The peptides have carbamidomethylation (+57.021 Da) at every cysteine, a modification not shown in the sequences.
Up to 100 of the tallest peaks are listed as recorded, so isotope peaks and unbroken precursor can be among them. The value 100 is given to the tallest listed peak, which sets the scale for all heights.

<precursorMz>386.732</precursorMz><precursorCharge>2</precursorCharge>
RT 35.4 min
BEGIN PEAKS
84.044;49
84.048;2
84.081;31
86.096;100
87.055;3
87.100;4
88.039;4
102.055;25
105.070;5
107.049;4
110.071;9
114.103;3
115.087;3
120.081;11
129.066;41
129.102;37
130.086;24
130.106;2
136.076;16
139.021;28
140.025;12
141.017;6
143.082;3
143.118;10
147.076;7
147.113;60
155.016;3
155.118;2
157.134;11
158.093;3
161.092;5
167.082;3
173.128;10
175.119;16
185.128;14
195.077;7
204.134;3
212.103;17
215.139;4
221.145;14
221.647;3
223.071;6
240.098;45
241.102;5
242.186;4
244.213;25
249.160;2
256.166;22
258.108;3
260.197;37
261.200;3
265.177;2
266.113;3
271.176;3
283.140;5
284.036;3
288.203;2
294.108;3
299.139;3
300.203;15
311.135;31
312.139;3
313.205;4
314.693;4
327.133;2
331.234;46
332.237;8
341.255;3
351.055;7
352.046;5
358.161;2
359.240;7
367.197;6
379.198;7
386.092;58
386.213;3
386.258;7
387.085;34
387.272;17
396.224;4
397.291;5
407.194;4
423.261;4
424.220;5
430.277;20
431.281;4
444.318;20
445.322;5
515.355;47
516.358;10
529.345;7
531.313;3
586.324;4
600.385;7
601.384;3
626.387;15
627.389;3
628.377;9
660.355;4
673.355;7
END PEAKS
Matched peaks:
84.04,E-H2O immonium
84.08,K-NH3 immonium
86.10,L/I immonium
87.10,L/I immonium iso1
102.06,a1
129.10,y1-H2O
130.09,y1-NH3
130.11,y1-H2O iso1
147.11,y1
157.13,int. AL-CO
185.13,int. AL
240.10,b2-H2O
241.10,b2-H2O iso1
242.19,y2-H2O
256.17,int. ALA
258.11,b2
260.20,y2
261.20,y2 iso1
311.14,b3-H2O
312.14,b3-H2O iso1
331.23,y3
332.24,y3 iso1
424.22,b4-H2O
444.32,y4
445.32,y4 iso1
515.36,y5
516.36,y5 iso1
626.39,y6-NH3
627.39,y6-NH3 iso1
Sequence: EQALALK (near certain)
PTMs: none; Molecular formula: C34H61N9O11; Theoretical neutral mass: 771.4491 Da; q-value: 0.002; Measured neutral mass: 771.449 Da

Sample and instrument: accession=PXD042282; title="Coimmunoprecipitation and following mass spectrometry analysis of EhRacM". Sampled organism(s): Entamoeba histolytica HM-1:IMSS. The sample: strain: HM-1:IMSS; material: trophozoites; genotype: HA-EhRacM overexpression; treatment: DSP crosslinking; medium: BIS medium; extract: anti-HA co-immunoprecipitation eluate. Enzymatic digestion was performed using trypsin. Spectra were acquired on Orbitrap Fusion Lumos.